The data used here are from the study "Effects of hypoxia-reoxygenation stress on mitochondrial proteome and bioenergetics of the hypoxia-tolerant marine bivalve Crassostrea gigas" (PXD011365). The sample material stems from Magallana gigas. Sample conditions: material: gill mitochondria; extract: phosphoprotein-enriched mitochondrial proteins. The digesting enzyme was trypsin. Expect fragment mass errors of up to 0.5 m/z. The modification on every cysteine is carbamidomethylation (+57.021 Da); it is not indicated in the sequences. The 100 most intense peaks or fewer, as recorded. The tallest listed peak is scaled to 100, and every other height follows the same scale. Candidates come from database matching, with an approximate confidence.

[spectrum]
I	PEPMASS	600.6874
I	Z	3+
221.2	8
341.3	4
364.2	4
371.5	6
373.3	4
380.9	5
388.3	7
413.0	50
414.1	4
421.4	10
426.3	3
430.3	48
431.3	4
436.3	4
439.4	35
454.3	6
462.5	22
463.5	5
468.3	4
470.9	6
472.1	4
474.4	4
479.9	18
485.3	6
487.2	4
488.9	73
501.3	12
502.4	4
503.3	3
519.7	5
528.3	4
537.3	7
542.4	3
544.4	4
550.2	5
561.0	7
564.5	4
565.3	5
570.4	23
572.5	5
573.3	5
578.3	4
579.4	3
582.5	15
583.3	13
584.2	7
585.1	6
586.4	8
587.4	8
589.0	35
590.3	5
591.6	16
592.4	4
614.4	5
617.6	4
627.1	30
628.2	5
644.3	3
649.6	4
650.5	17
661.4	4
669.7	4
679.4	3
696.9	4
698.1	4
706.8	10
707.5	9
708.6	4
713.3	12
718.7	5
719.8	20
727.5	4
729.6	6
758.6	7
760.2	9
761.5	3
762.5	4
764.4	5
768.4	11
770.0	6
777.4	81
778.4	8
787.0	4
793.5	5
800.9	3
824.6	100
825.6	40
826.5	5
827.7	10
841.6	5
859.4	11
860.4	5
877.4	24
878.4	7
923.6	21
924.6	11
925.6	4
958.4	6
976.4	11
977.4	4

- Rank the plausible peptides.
  QSSSLSSTVVPLLLQLK 99%

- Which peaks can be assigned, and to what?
  y3 at 388.3; y7²⁺ at 413.0; b9-H2O²⁺ at 430.3; b9²⁺ at 439.4; y8²⁺ at 462.5; b10-H2O²⁺ at 479.9; b10²⁺ at 488.9; y4 at 501.3; y4+i at 502.4; b6 at 590.3; y5 at 614.4; b13²⁺ at 650.5; b14²⁺ at 706.8; y6 at 727.5; y7 at 824.6; y7+i at 825.6; b16²⁺ or y16-H2O²⁺ at 827.7; b9-H2O at 859.4; b9 at 877.4; b9+i at 878.4; y8 at 923.6; y8+i at 924.6; b10 at 976.4; b10+i at 977.4

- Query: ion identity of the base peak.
  Identity of m/z 824.6: y7 - the last 7 residues (PLLLQLK), charge 1+.

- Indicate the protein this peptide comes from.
  non-specific serine/threonine protein kinase (A0A8W8IPC4), residues 534 to 550; number of other genes with the same peptide: 1.

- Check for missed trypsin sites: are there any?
  None present.